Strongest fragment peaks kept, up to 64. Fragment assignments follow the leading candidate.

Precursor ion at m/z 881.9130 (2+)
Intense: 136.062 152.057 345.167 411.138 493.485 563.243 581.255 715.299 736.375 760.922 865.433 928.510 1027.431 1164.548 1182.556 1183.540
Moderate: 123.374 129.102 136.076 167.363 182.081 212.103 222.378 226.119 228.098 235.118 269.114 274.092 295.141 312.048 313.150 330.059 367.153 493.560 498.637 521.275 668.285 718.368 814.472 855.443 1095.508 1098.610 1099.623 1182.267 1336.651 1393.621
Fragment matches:
182.081: y1 +Y
269.114: y2 +S
581.255: y6
668.285: y7 +S
1027.431: y10 +FPD
235.118: b2 +HP
736.375: b6
1095.508: b9 +FPD
1182.556: b10 +S
1336.651: b12 +PG
563.243: y6-H2O
345.167: b3-H2O
718.368: b6-H2O
865.433: b7-H2O
1164.548: b10-H2O
212.103: internal PGG
226.119: internal PQ
313.150: internal PGGT
521.275: internal PYIF
136.076: immonium Y
Top candidate: HPQPYIFPDSPGGTSY - probable
Theoretical neutral mass: 1761.7999 Da
Matched intensity: 54%
Bond coverage: 7 of 15
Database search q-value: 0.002
Protein: NADH dehydrogenase [ubiquinone] 1 beta subcomplex subunit 9 (NDUFB9, Q9Y6M9)
Observed mass: 1761.811 Da

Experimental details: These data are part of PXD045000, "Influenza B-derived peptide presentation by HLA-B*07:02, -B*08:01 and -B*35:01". The origin of the sample is Homo sapiens. Recorded for this sample: strain: C1R.B*35:01; material: B-lymphoblastoid cells; genotype: transfected with HLA-B*35:01; treatment: uninfected; extract: HLA class I peptides immunopurified with W6/32 antibody; fraction: pool 1. The peptides were analyzed without enzymatic digestion. Data were collected on Q Exactive.